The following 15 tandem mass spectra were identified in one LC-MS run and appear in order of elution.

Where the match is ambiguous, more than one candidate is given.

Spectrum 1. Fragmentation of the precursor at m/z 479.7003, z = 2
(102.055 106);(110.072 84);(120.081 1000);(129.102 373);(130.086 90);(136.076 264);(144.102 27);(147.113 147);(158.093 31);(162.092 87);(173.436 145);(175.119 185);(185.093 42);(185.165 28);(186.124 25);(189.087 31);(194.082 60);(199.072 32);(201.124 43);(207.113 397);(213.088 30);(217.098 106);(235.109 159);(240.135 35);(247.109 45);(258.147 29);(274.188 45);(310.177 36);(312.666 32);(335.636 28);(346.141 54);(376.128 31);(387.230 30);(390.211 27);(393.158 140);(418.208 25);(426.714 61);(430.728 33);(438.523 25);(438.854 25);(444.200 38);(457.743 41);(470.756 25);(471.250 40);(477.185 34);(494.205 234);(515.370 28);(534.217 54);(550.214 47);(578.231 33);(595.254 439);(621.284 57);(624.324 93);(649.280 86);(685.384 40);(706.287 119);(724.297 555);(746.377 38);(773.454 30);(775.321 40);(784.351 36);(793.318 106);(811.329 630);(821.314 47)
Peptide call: FSETTGC[+58.0055]R (confidence 0.90)
Taxon: Mus musculus
Peak annotations: 102.055 = imm. E; 120.081 = imm. F; 158.093 = y1-NH3; 175.119 = y1; 207.113 = a2; 217.098 = b2-H2O; 235.109 = b2; 346.141 = b3-H2O; 376.128 = y3-NH3; 393.158 = y3; 494.205 = y4; 578.231 = y5-NH3; 595.254 = y5; 706.287 = y6-H2O; 724.297 = y6; 793.318 = y7-H2O; 811.329 = y7

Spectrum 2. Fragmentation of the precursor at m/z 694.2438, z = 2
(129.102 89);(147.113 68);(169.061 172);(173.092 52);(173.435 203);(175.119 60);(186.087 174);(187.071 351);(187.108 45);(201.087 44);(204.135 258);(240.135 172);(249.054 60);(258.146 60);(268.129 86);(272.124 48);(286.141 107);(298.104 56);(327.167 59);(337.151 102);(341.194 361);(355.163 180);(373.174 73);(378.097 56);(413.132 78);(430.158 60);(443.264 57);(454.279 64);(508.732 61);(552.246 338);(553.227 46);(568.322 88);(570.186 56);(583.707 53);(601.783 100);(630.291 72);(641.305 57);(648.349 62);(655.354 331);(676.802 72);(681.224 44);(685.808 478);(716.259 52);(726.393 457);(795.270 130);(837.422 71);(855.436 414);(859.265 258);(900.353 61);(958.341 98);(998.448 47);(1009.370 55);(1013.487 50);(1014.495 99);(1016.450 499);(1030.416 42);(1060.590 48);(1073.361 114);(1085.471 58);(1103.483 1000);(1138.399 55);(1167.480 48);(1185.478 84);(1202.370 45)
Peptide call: ANEDVC[+58.0055]QDC[+58.0055]M[+15.9949]K (confidence 0.90)
Taxon: Mus musculus
Peak annotations: 129.102 = y1-H2O; 147.113 = y1; 169.061 = b2-NH3; 186.087 = b2; 298.104 = b3-NH3; 413.132 = b4-NH3; 430.158 = b4; 570.186 = y4; 681.224 = y5-NH3; 795.270 = y6-CH4SO; 859.265 = y6; 958.341 = y7; 1009.370 = y8-CH4SO; 1073.361 = y8; 1138.399 = y9-CH4SO

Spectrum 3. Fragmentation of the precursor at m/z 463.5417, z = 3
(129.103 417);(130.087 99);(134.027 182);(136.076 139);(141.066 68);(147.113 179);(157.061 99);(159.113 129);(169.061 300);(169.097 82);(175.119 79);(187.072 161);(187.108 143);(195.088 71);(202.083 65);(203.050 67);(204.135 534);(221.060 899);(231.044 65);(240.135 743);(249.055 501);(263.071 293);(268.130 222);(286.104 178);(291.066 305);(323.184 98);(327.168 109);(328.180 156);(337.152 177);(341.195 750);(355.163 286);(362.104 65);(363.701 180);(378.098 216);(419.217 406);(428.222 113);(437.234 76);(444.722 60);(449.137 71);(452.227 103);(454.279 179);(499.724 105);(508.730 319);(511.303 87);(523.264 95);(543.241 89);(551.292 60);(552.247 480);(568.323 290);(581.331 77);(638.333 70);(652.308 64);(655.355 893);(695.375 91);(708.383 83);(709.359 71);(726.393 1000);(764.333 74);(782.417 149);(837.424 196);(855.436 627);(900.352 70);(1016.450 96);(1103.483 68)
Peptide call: EGVSC[+58.0055]EASNIHGK (confidence 0.90)
Taxon: Mus musculus
Peak annotations: 129.103 = y1-H2O; 130.087 = y1-NH3; 147.113 = y1; 169.061 = b2-H2O; 187.072 = b2; 187.108 = y2-NH3; 195.088 = internal HG; 202.083 = internal SN; 204.135 = y2; 221.060 = internal SC[+58.0055]-CO; 231.044 = internal SC[+58.0055]-H2O; 249.055 = internal SC[+58.0055]; 263.071 = internal C[+58.0055]E-CO; 268.130 = b3-H2O; 291.066 = internal C[+58.0055]E; 323.184 = y3-H2O; 328.180 = y6²⁺; 341.195 = y3; 355.163 = b4-H2O; 362.104 = internal C[+58.0055]EA; 363.701 = y7²⁺; 378.098 = internal SC[+58.0055]E; 419.217 = y8-H2O²⁺; 428.222 = y8²⁺; 449.137 = internal SC[+58.0055]EA; 452.227 = internal SNIH; 454.279 = y4; 499.724 = y9-H2O²⁺; 508.730 = y9²⁺; 543.241 = y10-H2O²⁺; 551.292 = y5-NH3; 552.247 = y10²⁺; 568.323 = y5; 638.333 = y6-NH3; 655.355 = y6; 708.383 = y7-H2O; 709.359 = y7-NH3; 726.393 = y7; 837.424 = y8-H2O; 855.436 = y8; 1016.450 = y9; 1103.483 = y10

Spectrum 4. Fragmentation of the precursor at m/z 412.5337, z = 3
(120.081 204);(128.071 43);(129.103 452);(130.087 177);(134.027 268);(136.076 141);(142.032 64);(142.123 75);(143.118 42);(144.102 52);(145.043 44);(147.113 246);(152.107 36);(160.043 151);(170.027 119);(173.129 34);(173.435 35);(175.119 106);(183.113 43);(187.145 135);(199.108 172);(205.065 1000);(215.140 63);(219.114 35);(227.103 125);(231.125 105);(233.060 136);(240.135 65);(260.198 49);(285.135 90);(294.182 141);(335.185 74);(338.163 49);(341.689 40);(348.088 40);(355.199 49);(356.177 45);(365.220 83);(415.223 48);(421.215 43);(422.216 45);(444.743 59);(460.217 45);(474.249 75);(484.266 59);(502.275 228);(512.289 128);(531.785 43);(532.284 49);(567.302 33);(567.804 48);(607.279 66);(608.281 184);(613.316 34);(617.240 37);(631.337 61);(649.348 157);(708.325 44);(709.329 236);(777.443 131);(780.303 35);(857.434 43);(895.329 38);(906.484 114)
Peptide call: AC[+58.0055]PEKHFAFK (confidence 0.90)
Taxon: Mus musculus
Peak annotations: 120.081 = imm. F; 129.103 = y1-H2O; 130.087 = y1-NH3; 147.113 = y1; 183.113 = y3²⁺; 199.108 = internal PE-CO; 205.065 = a2; 219.114 = internal FA; 227.103 = internal PE; 233.060 = b2; 285.135 = internal HF; 294.182 = y2; 335.185 = y8³⁺; 355.199 = internal PEK; 356.177 = internal HFA; 365.220 = y3; 444.743 = y7-H2O²⁺; 484.266 = internal KHFA; 502.275 = y8²⁺; 512.289 = y4; 649.348 = y5; 777.443 = y6; 906.484 = y7

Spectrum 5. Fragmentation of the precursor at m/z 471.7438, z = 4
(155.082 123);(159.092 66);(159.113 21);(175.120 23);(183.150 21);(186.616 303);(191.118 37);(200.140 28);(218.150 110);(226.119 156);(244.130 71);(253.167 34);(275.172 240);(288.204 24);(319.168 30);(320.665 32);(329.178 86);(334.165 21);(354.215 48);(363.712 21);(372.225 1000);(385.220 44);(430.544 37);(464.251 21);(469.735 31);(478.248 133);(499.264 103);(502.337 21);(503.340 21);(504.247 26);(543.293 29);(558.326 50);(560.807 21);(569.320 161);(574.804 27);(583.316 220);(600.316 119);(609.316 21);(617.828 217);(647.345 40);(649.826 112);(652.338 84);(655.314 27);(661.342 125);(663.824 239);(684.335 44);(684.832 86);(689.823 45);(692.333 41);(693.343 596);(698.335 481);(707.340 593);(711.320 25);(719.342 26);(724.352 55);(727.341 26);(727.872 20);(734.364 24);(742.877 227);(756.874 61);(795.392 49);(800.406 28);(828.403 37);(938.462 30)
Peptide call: IRDNWNRPIC[+58.0055]SVPGAK (confidence 0.90)
Taxon: Mus musculus
Peak annotations: 155.082 = internal PG; 159.092 = imm. W; 186.616 = y4²⁺; 200.140 = y2-H2O; 218.150 = y2; 226.119 = internal PGA; 253.167 = b2-NH3; 275.172 = y3; 319.168 = b7³⁺; 354.215 = y4-H2O; 372.225 = y4; 385.220 = b3; 469.735 = b7-NH3²⁺; 478.248 = b7²⁺; 499.264 = b4; 543.293 = y10²⁺; 558.326 = y6; 574.804 = b9-NH3²⁺; 583.316 = b9²⁺; 600.316 = y11²⁺; 655.314 = b10-NH3²⁺; 663.824 = b10²⁺; 698.335 = b11-H2O²⁺; 707.340 = b11²⁺; 719.342 = y7; 756.874 = b12²⁺; 938.462 = b7-NH3

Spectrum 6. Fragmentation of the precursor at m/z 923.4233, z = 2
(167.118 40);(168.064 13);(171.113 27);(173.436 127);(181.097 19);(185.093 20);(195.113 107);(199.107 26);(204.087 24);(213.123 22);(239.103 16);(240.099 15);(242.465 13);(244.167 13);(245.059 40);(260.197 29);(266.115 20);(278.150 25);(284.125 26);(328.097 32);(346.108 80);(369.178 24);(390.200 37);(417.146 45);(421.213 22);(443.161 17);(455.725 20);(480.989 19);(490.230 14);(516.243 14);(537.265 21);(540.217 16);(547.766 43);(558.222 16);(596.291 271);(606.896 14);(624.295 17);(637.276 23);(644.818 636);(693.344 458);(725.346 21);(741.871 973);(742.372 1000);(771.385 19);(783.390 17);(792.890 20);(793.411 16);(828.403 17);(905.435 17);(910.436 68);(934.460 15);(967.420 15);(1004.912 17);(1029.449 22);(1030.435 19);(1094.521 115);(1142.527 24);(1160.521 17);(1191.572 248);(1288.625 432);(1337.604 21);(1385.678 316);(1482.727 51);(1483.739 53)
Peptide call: C[+58.0055]TTPPPPPSPTYQC[+58.0055]LK (confidence 0.90)
Taxon: Mus musculus
Peak annotations: 167.118 = internal PP-CO; 171.113 = internal TP-CO; 181.097 = internal TP-H2O; 185.093 = internal PS; 195.113 = internal PP; 199.107 = internal TP; 245.059 = b2-H2O; 260.197 = y2; 346.108 = b3-H2O; 421.213 = y3; 443.161 = b4-H2O; 490.230 = y8-H2O²⁺; 540.217 = b5-H2O; 547.766 = y9²⁺; 558.222 = b5; 596.291 = y10²⁺; 644.818 = y11²⁺; 693.344 = y12²⁺; 741.871 = y13²⁺; 742.372 = y13²⁺ 13C; 783.390 = y14-H2O²⁺; 910.436 = y7; 1094.521 = y9; 1191.572 = y10; 1288.625 = y11; 1385.678 = y12; 1482.727 = y13; 1483.739 = y13 13C

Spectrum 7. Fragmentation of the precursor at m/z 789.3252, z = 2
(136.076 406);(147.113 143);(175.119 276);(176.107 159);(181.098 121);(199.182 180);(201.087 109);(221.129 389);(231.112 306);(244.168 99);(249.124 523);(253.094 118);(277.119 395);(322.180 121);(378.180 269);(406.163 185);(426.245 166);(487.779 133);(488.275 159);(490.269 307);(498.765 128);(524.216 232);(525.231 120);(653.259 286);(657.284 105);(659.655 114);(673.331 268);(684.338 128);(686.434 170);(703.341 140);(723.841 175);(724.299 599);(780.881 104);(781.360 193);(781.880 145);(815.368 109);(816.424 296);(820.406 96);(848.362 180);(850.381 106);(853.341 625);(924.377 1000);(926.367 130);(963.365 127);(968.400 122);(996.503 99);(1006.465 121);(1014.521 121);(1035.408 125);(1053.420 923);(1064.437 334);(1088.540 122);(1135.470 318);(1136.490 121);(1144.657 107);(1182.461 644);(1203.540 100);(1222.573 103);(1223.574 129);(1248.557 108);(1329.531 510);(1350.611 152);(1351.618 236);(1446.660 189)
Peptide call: FTFEEAEAEC[+58.0055]TSR (confidence 0.90)
Taxon: Mus musculus
Peak annotations: 175.119 = y1; 201.087 = internal EA; 221.129 = a2; 231.112 = b2-H2O; 249.124 = b2; 277.119 = internal FE; 378.180 = b3-H2O; 406.163 = internal FEE; 524.216 = y4; 525.231 = b4; 653.259 = y5; 724.299 = y6; 853.341 = y7; 924.377 = y8; 1035.408 = y9-H2O; 1053.420 = y9; 1182.461 = y10; 1329.531 = y11

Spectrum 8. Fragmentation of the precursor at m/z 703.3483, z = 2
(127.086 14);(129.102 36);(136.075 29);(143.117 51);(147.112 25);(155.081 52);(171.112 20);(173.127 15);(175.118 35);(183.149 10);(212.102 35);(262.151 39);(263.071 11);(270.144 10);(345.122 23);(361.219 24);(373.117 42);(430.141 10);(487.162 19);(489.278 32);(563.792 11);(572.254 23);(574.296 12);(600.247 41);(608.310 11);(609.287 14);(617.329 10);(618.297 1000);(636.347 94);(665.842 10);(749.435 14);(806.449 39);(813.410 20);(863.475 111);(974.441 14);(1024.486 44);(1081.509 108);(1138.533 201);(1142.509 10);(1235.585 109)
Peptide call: AVPGGC[+58.0055]GGIFQVSR (confidence 0.90)
Taxon: Mus musculus
Peak annotations: 127.086 = internal PG-CO; 143.117 = a2; 155.081 = internal PG; 171.112 = b2; 175.118 = y1; 212.102 = internal PGG; 262.151 = y2; 361.219 = y3; 373.117 = internal PGGC[+58.0055]; 430.141 = internal PGGC[+58.0055]G; 487.162 = internal PGGC[+58.0055]GG; 489.278 = y4; 572.254 = a7; 600.247 = b7; 609.287 = y12-H2O²⁺; 618.297 = y12²⁺; 636.347 = y5; 749.435 = y6; 806.449 = y7; 863.475 = y8; 1024.486 = y9; 1081.509 = y10; 1138.533 = y11; 1235.585 = y12

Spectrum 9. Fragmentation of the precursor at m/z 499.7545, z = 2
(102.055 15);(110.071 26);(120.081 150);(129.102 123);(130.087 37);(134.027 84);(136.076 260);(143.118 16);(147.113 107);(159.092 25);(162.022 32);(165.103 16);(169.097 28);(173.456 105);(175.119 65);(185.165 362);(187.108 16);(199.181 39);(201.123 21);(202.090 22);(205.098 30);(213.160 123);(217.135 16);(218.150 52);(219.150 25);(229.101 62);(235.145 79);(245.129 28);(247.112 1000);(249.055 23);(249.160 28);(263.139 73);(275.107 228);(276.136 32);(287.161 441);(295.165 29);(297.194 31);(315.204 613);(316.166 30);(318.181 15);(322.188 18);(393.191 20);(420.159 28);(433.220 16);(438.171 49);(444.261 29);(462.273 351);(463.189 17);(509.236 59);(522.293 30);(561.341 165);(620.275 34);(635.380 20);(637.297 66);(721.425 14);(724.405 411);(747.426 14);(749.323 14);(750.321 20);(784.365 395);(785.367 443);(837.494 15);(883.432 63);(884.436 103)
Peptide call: C[+58.0055]LYVFPAK (confidence 0.90)
Taxon: Mus musculus
Peak annotations: 120.081 = imm. F; 129.102 = y1-H2O; 130.087 = y1-NH3; 134.027 = a1; 136.076 = imm. Y; 147.113 = y1; 169.097 = internal PA; 201.123 = y2-NH3; 217.135 = internal FP-CO; 218.150 = y2; 235.145 = internal YV-CO; 245.129 = internal FP; 247.112 = a2; 263.139 = internal YV; 275.107 = b2; 297.194 = y3-H2O; 315.204 = y3; 316.166 = internal FPA; 420.159 = b3-H2O; 438.171 = b3; 444.261 = y4-H2O; 462.273 = y4; 561.341 = y5; 724.405 = y6; 837.494 = y7

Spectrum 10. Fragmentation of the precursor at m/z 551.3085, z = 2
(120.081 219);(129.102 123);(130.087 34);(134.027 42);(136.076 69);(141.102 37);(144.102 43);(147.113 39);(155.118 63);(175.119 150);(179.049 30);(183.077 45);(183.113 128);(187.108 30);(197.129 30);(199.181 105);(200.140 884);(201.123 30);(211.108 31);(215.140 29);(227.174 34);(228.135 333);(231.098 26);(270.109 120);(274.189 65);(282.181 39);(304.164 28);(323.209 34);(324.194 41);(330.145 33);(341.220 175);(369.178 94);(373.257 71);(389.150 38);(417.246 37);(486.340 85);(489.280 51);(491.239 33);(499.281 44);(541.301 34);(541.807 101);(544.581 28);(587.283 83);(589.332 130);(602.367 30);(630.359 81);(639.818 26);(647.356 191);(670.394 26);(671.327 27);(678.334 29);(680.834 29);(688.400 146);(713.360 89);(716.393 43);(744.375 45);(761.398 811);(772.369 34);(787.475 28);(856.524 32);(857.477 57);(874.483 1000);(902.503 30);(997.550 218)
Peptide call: NLLNC[+58.0055]LVVR (confidence 0.90)
Taxon: Mus musculus
Peak annotations: 175.119 = y1; 199.181 = internal LL-CO; 200.140 = a2; 211.108 = b2-NH3; 227.174 = internal LL; 228.135 = b2; 274.189 = y2; 323.209 = b3-H2O; 324.194 = b3-NH3; 341.220 = b3; 373.257 = y3; 389.150 = internal LNC[+58.0055]; 486.340 = y4; 647.356 = y5; 744.375 = y6-NH3; 761.398 = y6; 874.483 = y7

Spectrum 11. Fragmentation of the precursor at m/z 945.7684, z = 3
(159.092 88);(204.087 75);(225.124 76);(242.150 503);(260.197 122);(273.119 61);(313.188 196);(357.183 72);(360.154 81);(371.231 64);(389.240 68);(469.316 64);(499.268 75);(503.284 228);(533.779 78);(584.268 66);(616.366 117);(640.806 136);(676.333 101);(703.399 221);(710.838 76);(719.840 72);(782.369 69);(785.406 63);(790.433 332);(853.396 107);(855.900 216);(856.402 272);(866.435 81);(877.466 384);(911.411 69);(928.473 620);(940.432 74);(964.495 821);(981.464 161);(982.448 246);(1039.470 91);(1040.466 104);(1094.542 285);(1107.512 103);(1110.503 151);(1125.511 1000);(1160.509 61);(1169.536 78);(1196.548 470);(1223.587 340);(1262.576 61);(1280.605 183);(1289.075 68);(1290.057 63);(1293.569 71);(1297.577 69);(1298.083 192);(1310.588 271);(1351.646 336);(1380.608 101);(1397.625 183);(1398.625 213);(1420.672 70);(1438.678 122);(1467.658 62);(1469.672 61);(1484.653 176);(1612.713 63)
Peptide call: LQAWVMHDIEGASSNAC[+58.0055]SSSSLNELK (confidence 0.90)
Taxon: Mus musculus
Peak annotations: 159.092 = imm. W; 225.124 = b2-NH3; 242.150 = b2; 260.197 = y2; 273.119 = internal SNA; 313.188 = b3; 360.154 = internal ASSN; 371.231 = y3-H2O; 389.240 = y3; 499.268 = b4; 503.284 = y4; 616.366 = y5; 640.806 = b11²⁺; 676.333 = b12²⁺; 703.399 = y6; 710.838 = b13-H2O²⁺; 719.840 = b13²⁺; 790.433 = y7; 855.900 = b16²⁺; 856.402 = b16²⁺ 13C; 866.435 = b7; 877.466 = y8; 964.495 = y9; 981.464 = b8; 1094.542 = b9; 1125.511 = y10; 1160.509 = y22-NH3²⁺; 1196.548 = y11; 1223.587 = b10; 1280.605 = b11; 1289.075 = y24-NH3²⁺; 1293.569 = y12-NH3; 1297.577 = y24²⁺; 1298.083 = y24²⁺ 13C; 1310.588 = y12; 1351.646 = b12; 1380.608 = y13-NH3; 1397.625 = y13; 1398.625 = y13 13C; 1420.672 = b13-H2O; 1438.678 = b13; 1484.653 = y14; 1612.713 = y16

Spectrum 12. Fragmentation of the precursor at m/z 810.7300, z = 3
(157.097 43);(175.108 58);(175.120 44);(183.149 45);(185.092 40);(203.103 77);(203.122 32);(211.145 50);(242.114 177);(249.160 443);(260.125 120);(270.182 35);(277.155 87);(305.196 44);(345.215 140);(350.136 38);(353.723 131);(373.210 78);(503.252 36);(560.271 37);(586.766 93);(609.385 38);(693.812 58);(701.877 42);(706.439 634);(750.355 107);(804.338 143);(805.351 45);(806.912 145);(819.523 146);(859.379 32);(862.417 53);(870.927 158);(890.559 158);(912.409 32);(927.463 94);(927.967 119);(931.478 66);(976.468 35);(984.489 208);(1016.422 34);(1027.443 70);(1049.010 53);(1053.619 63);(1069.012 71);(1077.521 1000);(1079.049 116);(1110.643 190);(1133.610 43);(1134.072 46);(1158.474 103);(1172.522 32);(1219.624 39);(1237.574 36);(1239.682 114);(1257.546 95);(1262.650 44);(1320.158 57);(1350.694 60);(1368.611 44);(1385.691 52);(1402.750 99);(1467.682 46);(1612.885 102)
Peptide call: YIGENLQLLVDRPDGTYC[+58.0055]FR (confidence 0.90)
Taxon: Mus musculus
Peak annotations: 175.120 = y1; 249.160 = a2; 277.155 = b2; 586.766 = y9²⁺; 693.812 = y11²⁺; 750.355 = y12²⁺; 804.338 = y6; 805.351 = y6 13C; 862.417 = y14-NH3²⁺; 870.927 = y14²⁺; 927.463 = y15²⁺; 927.967 = y15²⁺ 13C; 984.489 = y16²⁺; 1016.422 = y8; 1049.010 = y17²⁺; 1069.012 = y18-NH3²⁺; 1077.521 = y18²⁺; 1134.072 = y19²⁺; 1172.522 = y9; 1368.611 = y11-H2O

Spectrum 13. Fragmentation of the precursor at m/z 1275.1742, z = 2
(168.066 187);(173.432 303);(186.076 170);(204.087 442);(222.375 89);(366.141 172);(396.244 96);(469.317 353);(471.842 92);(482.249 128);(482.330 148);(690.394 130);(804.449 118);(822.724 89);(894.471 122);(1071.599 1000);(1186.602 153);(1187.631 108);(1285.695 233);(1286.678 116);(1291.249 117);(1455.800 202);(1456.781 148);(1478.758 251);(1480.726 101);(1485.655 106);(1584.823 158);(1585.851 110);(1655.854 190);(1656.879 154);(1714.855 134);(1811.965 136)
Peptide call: IGKFEYGVAEGIVDPGLNPISAFR (confidence 0.90)
Modifications: none; Molecular formula: C118H181N29O34; Taxon: Mus musculus
Peak annotations: 690.394 = y6; 804.449 = y7; 894.471 = b8; 1071.599 = y10; 1186.602 = y11; 1285.695 = y12; 1286.678 = y12 13C; 1455.800 = y14; 1456.781 = y14 13C; 1478.758 = b14; 1584.823 = y15; 1585.851 = y15 13C; 1655.854 = y16; 1656.879 = y16 13C; 1811.965 = y18

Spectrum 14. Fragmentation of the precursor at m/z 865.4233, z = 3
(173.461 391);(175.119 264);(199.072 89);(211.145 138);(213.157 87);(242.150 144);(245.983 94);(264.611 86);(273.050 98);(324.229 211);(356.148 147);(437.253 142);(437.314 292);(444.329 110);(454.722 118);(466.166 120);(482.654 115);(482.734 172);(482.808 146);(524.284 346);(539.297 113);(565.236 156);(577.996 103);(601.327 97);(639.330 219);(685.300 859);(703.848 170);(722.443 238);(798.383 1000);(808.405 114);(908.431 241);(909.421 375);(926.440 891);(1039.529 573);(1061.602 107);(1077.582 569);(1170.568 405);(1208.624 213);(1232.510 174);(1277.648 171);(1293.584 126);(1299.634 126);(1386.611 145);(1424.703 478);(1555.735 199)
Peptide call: IPLIPSTPEEMSEMLQLC[+58.0055]SYVR (confidence 0.90)
Taxon: Mus musculus
Peak annotations: 175.119 = y1; 211.145 = b2; 242.150 = internal LQ; 324.229 = b3; 356.148 = internal PEE; 437.253 = y3; 437.314 = b4; 454.722 = y7-H2O²⁺; 524.284 = y4; 685.300 = y5; 722.443 = b7; 798.383 = y6; 908.431 = y7-H2O; 909.421 = y7-NH3; 926.440 = y7; 1039.529 = y8; 1077.582 = b10; 1170.568 = y9; 1208.624 = b11; 1277.648 = b12-H2O; 1424.703 = b13; 1555.735 = b14

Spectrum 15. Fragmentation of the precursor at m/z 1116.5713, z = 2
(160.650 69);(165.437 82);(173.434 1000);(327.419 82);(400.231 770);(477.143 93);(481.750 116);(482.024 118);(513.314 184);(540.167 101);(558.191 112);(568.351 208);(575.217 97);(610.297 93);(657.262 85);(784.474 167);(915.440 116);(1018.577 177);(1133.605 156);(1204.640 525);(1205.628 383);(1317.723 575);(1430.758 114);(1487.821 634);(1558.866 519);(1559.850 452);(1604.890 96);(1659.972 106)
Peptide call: AC[+58.0055]NLDVAGIIADYAASLLPAGR (confidence 0.90)
Taxon: Mus musculus
Peak annotations: 400.231 = y4; 513.314 = y5; 558.191 = b5-NH3; 575.217 = b5; 657.262 = b6-NH3; 784.474 = y8; 915.440 = b9; 1018.577 = y10; 1133.605 = y11; 1204.640 = y12; 1205.628 = y12 13C; 1317.723 = y13; 1487.821 = y15; 1558.866 = y16; 1559.850 = y16 13C

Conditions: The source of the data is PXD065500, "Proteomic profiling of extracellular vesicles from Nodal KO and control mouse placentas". The sample analysed here came from Mus musculus. Recorded for this sample: material: placental extracellular vesicles; time: embryonic day 10.5; extract: size exclusion chromatography EVs, gel band. Cleavage enzyme: trypsin. Data were collected on Orbitrap Fusion.